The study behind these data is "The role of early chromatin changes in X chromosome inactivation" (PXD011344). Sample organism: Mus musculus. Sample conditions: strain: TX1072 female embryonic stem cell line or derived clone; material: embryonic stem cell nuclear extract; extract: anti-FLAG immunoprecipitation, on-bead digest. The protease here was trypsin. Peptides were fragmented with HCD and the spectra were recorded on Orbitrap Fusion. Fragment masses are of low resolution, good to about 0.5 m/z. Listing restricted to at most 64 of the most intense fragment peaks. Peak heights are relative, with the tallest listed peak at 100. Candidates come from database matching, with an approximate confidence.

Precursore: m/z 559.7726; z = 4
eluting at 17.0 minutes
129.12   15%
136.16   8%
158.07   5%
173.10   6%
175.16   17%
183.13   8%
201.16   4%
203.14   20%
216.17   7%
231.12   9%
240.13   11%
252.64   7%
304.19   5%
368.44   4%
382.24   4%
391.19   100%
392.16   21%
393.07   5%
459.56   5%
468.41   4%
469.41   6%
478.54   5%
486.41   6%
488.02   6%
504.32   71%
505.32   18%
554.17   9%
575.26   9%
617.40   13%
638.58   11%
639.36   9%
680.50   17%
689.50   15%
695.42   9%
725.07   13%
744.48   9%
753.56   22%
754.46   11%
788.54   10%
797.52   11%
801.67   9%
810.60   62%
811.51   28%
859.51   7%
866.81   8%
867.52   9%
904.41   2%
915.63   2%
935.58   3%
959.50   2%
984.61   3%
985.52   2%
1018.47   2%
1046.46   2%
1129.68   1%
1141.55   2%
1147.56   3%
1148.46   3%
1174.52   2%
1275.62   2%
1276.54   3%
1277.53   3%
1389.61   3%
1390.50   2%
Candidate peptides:
1) MVSKEQGSHYETAGNLLSER | very high
PTMs: none
Mass error: +1.0 ppm
Explained intensity: 73%
Backbone bonds with an ion: 14 of 19
Measured neutral mass: 2235.061 Da
Matched peaks:
175.16	y1
304.19	y2
391.19	y3
504.32	y4
252.64	y4^2
617.40	y5
788.54	y7
859.51	y8
1389.61	y12
695.42	y12^2
231.12	b2
575.26	b5
984.61	b9
1147.56	b10
1276.54	b11
638.58	b11^2
689.50	b12^2
725.07	b13^2
753.56	b14^2
810.60	b15^2
866.81	b16^2
158.07	y1-17
680.50	b12-18^2
744.48	b14-18^2
801.67	b15-18^2
203.14	a2
136.16	Imm-Y
392.16	y3 M+1
505.32	y4 M+1
985.52	b9 M+1
1148.46	b10 M+1
1277.53	b11 M+1
1390.50	y12 M+1